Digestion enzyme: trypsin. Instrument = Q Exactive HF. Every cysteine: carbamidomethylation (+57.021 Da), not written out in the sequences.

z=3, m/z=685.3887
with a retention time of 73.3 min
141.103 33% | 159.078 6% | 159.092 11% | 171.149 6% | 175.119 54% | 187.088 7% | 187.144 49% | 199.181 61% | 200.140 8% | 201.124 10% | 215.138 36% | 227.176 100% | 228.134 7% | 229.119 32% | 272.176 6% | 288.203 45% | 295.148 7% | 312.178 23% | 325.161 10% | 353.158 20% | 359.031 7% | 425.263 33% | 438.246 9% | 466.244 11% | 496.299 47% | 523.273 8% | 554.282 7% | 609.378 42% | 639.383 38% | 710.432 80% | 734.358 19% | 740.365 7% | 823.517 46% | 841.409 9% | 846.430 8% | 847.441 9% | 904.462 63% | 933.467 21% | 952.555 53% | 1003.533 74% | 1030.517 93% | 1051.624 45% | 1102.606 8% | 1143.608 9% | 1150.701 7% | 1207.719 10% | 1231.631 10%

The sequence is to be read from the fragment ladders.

At charge 3+, a precursor m/z of 685.3887 gives a neutral mass of 2053.144 Da.

Reading from the C-terminal end, the y series starts at water plus a proton (19.018):
y1 175.119: +156.101 = R
y2 312.178: +137.059 = H
y3 425.263: +113.085 = L/I
y4 496.299: +71.036 = A
y5 609.378: +113.079 = L/I
y6 710.432: +101.054 = T
y7 823.517: +113.085 = L/I
y8 952.555: +129.038 = E
y9 1051.624: +99.069 = V
y10 1150.701: +99.077 = V
y11 1207.719: +57.018 = G
MH+ minus the last y ion: 846.43 = a gap, left open

b series | from N-terminus | start H+ (1.007):
b2 159.078: +158.071 = a gap (could be A + S, or G + T, in either order)
b4 353.158: +194.080 = a gap (could be G + H, in either order)
b5 466.244: +113.086 = L/I
b(n) 734.358: +268.114 = a gap (could be H + M, in either order)
b(n) 847.441: +113.083 = L/I
b(n) 904.462: +57.021 = G
b(n) 1003.533: +99.071 = V
b(n) 1102.606: +99.073 = V
b(n) 1231.631: +129.025 = E

Together the steps give [gap 158.071][gap 194.080]L[gap 268.114]LGVVELTLALHR, with each open stretch written as its mass. Leu and Ile weigh the same, so both are written L.

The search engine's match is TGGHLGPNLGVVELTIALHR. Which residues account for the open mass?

The gap of 158.071 is TG, calculated 158.069.
The gap of 194.080 is GH, calculated 194.080.
The gap of 268.114 is GPN, calculated 268.117.
Total: 2053.143 Da calculated, 2053.144 Da from the precursor.

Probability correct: 0.99
Peaks accounted for: 710.432 -> y6+, 1003.533 -> b11+, 904.462 -> b10+, 175.119 -> y1+, 952.555 -> y8+, 187.144 -> int(LT-CO), 496.299 -> y4+, 823.517 -> y7+, 1051.624 -> y9+, 609.378 -> y5+, 215.138 -> int(LT), 425.263 -> y3+, 229.119 -> int(VE), 312.178 -> y2+, 353.158 -> b4+, 734.358 -> b8+, 466.244 -> b5+, 1231.631 -> b13+, 201.124 -> int(VE-CO), 325.161 -> a4+, 1207.719 -> y11+, 847.441 -> b9+, 438.246 -> a5+, 200.140 -> int(NL-CO), 1102.606 -> b12+, 1150.701 -> y10+, 228.134 -> int(NL), 295.148 -> y2-NH3+, 159.078 -> b2+